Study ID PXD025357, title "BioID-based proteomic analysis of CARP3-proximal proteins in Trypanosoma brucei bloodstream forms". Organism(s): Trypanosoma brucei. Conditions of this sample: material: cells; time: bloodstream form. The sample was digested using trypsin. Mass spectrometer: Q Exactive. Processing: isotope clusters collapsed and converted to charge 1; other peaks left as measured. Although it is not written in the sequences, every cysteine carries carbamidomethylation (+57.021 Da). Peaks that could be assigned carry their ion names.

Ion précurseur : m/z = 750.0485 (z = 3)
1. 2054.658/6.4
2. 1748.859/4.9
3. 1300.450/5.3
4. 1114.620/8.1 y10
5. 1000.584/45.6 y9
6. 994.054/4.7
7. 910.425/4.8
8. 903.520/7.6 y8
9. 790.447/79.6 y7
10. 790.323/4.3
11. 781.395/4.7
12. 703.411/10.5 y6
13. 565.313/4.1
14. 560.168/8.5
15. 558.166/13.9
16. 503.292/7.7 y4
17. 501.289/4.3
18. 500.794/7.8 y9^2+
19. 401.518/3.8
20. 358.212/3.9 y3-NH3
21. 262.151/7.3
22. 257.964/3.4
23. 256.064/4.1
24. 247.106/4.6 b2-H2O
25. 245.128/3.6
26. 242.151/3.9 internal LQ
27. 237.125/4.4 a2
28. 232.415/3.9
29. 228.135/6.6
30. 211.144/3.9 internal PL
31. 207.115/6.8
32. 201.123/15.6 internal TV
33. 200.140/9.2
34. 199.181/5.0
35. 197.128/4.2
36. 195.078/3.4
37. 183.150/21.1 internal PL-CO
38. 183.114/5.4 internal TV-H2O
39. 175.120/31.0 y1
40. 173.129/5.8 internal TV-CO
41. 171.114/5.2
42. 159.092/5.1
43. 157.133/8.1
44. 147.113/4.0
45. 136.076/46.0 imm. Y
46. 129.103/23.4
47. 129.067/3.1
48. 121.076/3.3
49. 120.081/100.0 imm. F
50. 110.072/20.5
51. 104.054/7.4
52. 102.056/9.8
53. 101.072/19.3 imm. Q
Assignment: YTVDDFFFVNPLSSLQTVR
Probability correct: 0.90
Modifications: none
Elemental formula: C105H154N24O31
Intensity explained: 67%
Bonds covered: 7 of 18
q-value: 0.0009
Protein match: Uncharacterized protein (Tb07.27E10.590, Q57ZG0)
Species: Trypanosoma brucei
Precursor neutral mass: 2247.124 Da
Residues the ladder does not order: Y1-V9, S14-L15, Q16-V18